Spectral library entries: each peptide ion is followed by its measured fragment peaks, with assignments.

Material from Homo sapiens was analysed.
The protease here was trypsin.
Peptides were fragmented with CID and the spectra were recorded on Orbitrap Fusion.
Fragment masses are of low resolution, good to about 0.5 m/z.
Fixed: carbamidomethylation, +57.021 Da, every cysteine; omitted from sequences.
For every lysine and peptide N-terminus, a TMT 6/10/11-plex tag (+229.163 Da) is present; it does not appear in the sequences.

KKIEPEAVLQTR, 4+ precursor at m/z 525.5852
315.75   6%
344.06   7% y6++
353.37   6%
386.99   23% y3-NH3
395.77   6%
396.45   100%
404.22   8% y3
406.96   5%
412.32   8%
428.87   6%
449.96   9%
457.43   7% y8++
462.42   8%
471.78   46% b6+++
486.28   7%
490.34   7%
495.44   48% b7+++
499.33   8%
503.29   9%
504.39   7%
510.29   7%
511.36   7%
514.12   21%
515.42   5%
516.84   40%
566.18   6%
594.07   23% b4++
608.71   6%
609.76   5%
616.36   8% y5
642.10   6%
643.11   7%
648.74   69%
687.32   8% y6
707.00   9% b6++
742.65   21% b7++
791.74   7%
792.47   7%
913.20   16%
914.35   6%
Assignment confidence: 99%

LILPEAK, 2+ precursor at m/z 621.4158
230.23   17%
315.30   7% a1
343.29   21% b1
376.33   15% y1
393.88   15% y5++
428.40   6% a2
440.40   90%
447.29   19% y2
456.37   41% b2
463.42   7%
473.39   6%
557.37   8%
568.02   10%
569.36   55% b3
570.43   9% b3 isotope
573.98   78%
576.51   8% y3
589.49   15%
594.44   8%
600.34   40%
603.36   8%
605.96   100%
609.12   6%
612.58   13% p-H2O++
673.38   69% y4
674.47   13% y4 isotope
745.59   17%
749.58   9%
770.89   31%
776.13   6%
786.32   28% y5
795.39   12% b5
802.92   58%
852.01   8%
899.37   25% y6
900.42   7% y6 isotope
1012.42   6%
1084.32   9%
1086.37   10%
1087.63   8%
Assignment confidence: 99%

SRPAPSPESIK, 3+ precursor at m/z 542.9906
376.33   25% y1
402.00   19% y5++
404.16   32%
413.56   16% b6++
445.42   12% y6++ or a2
454.59   12%
463.36   15%
474.02   27%
483.30   49%
489.39   12% y2
508.07   21%
509.15   11%
511.34   17%
512.66   16%
517.56   50%
522.26   45%
525.45   36%
526.57   41% b8++
528.80   15%
531.04   26%
533.21   25%
534.63   20%
537.20   25% p-H2O+++
550.39   45%
551.44   12%
570.13   15% b9++ or b3
574.01   13%
576.39   26% y3
583.14   11%
594.32   38%
595.33   16%
624.31   13%
626.60   11% b10++
635.63   11%
699.67   11%
720.34   12%
728.13   11%
735.40   52%
736.75   100%
802.32   13%
Assignment confidence: 98%

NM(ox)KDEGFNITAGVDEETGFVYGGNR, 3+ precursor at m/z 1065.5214
450.33   12%
482.37   6% b4++
566.29   6% y5
665.57   7% y6
673.98   17%
705.88   18% b8++
730.47   12%
762.49   15% b9++
771.66   6%
781.13   9%
803.86   11%
807.57   7%
812.83   16% b10++
816.52   10%
839.52   8%
848.16   5%
869.26   9% y8
877.03   16% b12++
894.38   7%
926.37   13% b13++
952.03   17%
970.48   14% y9
983.98   22% b14++
1038.44   25%
1044.29   100%
1081.05   7%
1099.17   7%
1112.90   7% b16++
1228.30   17% y11
1229.36   7% y11 isotope
1265.56   7% b19++
1315.21   10% b20++
1343.41   18% y12
1344.39   10% y12 isotope
1499.70   20% y14
1500.80   10% y14 isotope
1511.28   6%
1570.74   13% y15
1671.78   14% y16
1672.76   7% y16 isotope
Assignment confidence: 99%

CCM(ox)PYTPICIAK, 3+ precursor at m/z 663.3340
376.39   43% y1
447.58   85% y2
466.01   100% y6++
479.44   15% b5++
516.48   24% y7++
520.93   36% b6-H2O++
528.34   17%
530.20   80% b6++
560.38   28% y3
569.78   33%
601.65   15%
604.69   19%
626.14   25%
634.94   41% b8++
636.25   14%
637.40   32%
641.35   19%
642.23   20%
646.53   15% y9++
647.86   22%
649.24   16%
651.68   25%
654.48   22%
697.27   21% b3
705.83   22% b9-H2O++
715.02   31% b9++
720.43   48% y4
725.97   43%
729.21   23%
730.35   15%
762.53   15% b10-H2O++
771.57   44% b10++
807.01   63% b11++
916.27   41%
917.89   14%
930.36   43% y6
934.42   14%
957.19   17% b5
1058.07   62%
1059.18   31%
Assignment confidence: 99%

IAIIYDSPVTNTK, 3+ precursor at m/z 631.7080
337.95   22%
346.93   10% y4++
376.31   38% y1
436.11   62%
445.06   44% y6++
459.38   14%
477.34   23% y2
479.75   25%
488.51   17% y7++
494.61   13%
503.59   18% b7++
527.40   10% b3
537.10   10%
542.80   26% b8-H2O++
543.58   18%
552.11   25% b8++
573.37   20% y3-H2O
574.56   17%
587.73   10%
591.32   28% y3
592.61   19% b9-H2O++
601.75   78% b9++
614.37   20%
620.09   100%
640.42   18% b4
643.09   13% b10-H2O++
652.20   43% b10++
674.36   25% y4-H2O
675.32   17%
692.31   28% y4
693.34   10% y4 isotope
700.23   10%
759.89   87% b12++
918.29   14%
919.33   11%
987.27   10%
1005.26   46%
1006.26   32%
1201.34   10%
1202.37   11%
Assignment confidence: 99%